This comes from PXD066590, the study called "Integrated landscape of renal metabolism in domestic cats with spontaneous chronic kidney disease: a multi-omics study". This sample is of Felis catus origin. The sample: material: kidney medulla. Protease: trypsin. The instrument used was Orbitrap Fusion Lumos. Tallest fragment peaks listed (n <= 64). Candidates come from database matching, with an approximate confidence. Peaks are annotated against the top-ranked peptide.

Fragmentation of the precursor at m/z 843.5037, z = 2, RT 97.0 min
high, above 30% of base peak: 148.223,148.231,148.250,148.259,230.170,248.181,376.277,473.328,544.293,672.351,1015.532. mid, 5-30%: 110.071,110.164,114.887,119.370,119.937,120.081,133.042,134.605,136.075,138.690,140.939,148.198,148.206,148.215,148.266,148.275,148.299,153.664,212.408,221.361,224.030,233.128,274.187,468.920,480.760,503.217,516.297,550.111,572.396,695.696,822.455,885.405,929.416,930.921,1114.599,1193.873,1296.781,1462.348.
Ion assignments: y1+ +K(+229.16) 376.277, y2+ +P 473.328, y3+ +V 572.396, b3+ +(+229.16)-ENA 544.293, b4+ +Q 672.351, b7+ +PFV 1015.532, b8+ +V 1114.599, a3+ 516.297, imm. F 120.081, tag ion 230.170
Proposed sequence: (+229.16)-ENAQPFVVVPK(+229.16) (secure, 99%)
Chemical formula: C73[13C]8H130N16[15N]2O20
Calculated monoisotopic mass: 1684.9918 Da
Precursor mass error: +0.6 ppm
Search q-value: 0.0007
Source protein: Niban 1/2/3 domain-containing protein (NIBAN1, A0ABI7WMA9)
Species: Felis catus
Observed mass: 1684.993 Da